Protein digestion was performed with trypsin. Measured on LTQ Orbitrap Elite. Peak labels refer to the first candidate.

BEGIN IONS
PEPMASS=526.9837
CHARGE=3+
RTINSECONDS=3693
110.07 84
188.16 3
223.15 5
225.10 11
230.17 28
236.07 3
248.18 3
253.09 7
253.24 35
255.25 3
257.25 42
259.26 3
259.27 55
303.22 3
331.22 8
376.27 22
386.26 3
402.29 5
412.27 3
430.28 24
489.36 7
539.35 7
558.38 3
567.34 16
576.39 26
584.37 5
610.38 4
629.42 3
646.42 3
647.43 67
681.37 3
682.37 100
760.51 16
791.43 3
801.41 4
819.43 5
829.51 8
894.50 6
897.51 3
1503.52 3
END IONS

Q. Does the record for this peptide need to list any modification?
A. Yes. Present: a TMT 6/10/11-plex tag on the N-terminus and a TMT 6/10/11-plex tag on K10.

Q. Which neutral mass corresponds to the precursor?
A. 1577.929 Da, found by subtracting 1.00728 from the m/z and multiplying the difference by 3.

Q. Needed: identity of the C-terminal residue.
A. K (lysine).

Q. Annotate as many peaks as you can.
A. 376.27: y1 +K[TMT6plex], 489.36: y2 +L, 576.39: y3 +S, 647.43: y4 +A, 760.51: y5 +I, 331.22: b1 +[TMT6plex]-T, 430.28: b2 +V, 567.34: b3 +H, 682.37: b4 +D, 819.43: b5 +H, 558.38: y3-H2O, 629.42: y4-H2O, 412.27: b2-H2O, 801.41: b5-H2O, 303.22: a1, 402.29: a2, 539.35: a3, 791.43: a5, 225.10: HD-CO internal, 253.09: HD internal, 110.07: H immonium, 230.17: whole tag

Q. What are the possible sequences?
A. [TMT6plex]-TVHDHIASLK[TMT6plex] (confidence 99%)

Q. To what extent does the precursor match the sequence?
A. m/z calculated: 526.9838. Resulting error: -0.2 ppm.

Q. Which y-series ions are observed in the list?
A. y1, y2, y3, y4 and y5.

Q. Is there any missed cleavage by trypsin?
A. Missed sites: 0.